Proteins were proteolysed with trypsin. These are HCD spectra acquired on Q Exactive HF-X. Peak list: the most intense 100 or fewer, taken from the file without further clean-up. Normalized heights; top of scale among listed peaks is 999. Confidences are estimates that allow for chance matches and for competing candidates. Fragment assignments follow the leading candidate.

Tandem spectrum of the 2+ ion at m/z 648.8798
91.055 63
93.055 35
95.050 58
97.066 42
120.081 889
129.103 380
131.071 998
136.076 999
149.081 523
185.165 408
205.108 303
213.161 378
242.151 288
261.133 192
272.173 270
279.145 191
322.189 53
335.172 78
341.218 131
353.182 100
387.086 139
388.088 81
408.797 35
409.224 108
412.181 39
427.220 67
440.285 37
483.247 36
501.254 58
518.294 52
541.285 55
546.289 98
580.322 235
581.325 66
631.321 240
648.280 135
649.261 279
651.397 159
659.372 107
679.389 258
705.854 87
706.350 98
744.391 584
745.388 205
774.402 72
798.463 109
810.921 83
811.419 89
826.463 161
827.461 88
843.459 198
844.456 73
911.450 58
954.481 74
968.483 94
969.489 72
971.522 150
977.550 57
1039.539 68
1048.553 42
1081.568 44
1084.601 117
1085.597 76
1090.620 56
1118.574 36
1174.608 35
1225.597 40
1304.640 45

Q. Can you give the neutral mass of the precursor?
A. The expression (m/z − 1.00728) × 2 evaluates to 1295.745 Da.

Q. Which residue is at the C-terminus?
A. R = arginine.

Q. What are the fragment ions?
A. a2 185.165, b2 213.161, y4 518.294, y6 744.391, y7 843.459, y7 iso1 844.456, y8 971.522, y9 1084.601, y9 iso1 1085.597

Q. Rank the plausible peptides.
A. LVIQVPEETIR [0.99]

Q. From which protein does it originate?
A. Origin recognition complex subunit 5 (ORC5, O96237), residues 874 to 884.

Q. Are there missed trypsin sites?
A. No site was missed.